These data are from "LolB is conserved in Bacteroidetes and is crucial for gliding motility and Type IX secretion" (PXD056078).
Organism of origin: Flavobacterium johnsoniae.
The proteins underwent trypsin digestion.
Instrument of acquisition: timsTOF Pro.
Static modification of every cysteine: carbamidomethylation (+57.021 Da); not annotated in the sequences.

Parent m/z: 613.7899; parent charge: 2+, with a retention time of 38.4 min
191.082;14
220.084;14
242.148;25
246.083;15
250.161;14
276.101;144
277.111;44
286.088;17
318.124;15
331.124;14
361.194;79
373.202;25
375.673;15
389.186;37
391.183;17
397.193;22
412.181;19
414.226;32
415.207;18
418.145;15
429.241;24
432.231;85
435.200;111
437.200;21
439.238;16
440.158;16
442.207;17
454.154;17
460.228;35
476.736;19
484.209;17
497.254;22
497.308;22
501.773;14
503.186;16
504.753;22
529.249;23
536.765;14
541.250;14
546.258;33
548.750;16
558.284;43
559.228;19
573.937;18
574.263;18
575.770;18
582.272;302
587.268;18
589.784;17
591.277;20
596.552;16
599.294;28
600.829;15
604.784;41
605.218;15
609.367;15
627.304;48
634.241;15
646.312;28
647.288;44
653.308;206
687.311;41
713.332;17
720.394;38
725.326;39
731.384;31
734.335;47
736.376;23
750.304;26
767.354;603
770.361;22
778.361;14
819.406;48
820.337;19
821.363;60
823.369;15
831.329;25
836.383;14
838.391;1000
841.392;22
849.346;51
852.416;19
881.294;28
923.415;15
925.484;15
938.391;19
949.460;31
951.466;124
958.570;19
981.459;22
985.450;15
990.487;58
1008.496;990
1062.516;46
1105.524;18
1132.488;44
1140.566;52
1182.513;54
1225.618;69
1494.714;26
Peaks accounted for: y_3 435.200, y_4 582.272, y_5 653.308, y_6 767.354, y_7 838.391, y_8 951.466, y_9 1008.496, y_9^2 504.753, b_3 276.101, b_4 389.186, b_5 460.228, b_6 574.263, b_9 923.415, y_7-17 821.363, y_9-18 990.487, b_5-18 442.207, a_2 191.082, a_4 361.194, a_5 432.231, precursor-18^2 604.784
Peptide matches:
1) SMGLANAFMER: 99%
Theoretical neutral mass: 1225.5584 Da | Explained intensity: 67% | Bonds covered: 8 of 10 | Organism: Flavobacterium johnsoniae | Residues whose order the peaks leave open: S1-M2, E10-R11